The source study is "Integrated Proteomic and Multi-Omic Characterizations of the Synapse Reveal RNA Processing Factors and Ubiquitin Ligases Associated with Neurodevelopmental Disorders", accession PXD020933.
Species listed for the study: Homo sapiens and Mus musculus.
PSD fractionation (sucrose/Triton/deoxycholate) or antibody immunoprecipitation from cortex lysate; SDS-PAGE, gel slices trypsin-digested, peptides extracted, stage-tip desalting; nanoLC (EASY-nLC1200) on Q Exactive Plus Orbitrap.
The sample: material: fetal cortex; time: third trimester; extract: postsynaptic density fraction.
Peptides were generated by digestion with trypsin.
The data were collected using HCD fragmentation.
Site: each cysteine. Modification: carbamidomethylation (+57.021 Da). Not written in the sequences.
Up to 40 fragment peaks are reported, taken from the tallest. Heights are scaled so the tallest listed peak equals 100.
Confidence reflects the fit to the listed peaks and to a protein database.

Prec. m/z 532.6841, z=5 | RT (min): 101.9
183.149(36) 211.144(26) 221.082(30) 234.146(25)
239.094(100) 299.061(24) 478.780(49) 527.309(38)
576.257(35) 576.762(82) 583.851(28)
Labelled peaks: {"234.146": "y2", "478.780": "b9++", "527.309": "b10++", "576.257": "y10++", "583.851": "b11++"}
Match: KKGPLVFGEPIAASLGTDGTHYWSK
Reliability: possible
Observed mass: 2658.384 Da